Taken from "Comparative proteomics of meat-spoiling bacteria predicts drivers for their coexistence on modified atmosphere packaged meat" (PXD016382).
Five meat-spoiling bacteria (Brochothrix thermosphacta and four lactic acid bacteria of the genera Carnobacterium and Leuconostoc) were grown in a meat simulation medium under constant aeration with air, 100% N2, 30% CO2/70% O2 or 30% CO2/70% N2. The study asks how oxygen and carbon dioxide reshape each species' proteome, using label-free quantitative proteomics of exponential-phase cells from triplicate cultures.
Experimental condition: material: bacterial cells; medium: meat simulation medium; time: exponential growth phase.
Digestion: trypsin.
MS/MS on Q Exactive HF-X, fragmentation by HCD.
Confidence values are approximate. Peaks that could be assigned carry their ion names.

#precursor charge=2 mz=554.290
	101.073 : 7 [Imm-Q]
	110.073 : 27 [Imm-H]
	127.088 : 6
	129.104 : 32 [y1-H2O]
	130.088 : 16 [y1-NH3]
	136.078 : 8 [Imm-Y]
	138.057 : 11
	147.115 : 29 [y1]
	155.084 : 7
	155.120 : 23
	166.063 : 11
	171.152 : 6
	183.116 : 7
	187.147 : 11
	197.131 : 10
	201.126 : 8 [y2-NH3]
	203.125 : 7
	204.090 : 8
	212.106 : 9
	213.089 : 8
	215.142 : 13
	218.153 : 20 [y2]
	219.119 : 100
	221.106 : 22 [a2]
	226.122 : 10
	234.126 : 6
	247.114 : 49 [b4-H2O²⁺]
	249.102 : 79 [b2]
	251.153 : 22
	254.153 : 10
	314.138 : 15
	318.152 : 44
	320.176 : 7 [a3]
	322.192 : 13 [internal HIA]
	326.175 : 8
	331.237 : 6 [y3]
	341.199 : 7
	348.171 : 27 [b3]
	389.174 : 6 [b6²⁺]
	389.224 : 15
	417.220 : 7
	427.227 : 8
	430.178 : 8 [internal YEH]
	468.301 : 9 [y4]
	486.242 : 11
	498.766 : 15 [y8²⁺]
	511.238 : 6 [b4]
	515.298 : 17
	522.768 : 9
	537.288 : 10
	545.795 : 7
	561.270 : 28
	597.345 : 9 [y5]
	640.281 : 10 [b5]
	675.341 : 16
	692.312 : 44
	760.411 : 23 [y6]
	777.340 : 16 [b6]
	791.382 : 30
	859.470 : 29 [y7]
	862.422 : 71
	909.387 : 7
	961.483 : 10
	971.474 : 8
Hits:
1. (-17.03)-QHVYEHIAK 0.99
Matched intensity: 42% | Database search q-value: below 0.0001 | Precursor neutral mass: 1106.565 Da
Probable second peptide in the scan: M(+15.99)VAVMGDNQK (2+), giving b3 318.152, b4 417.220, y5 561.270, y6 692.312, y7 791.382, y8 862.422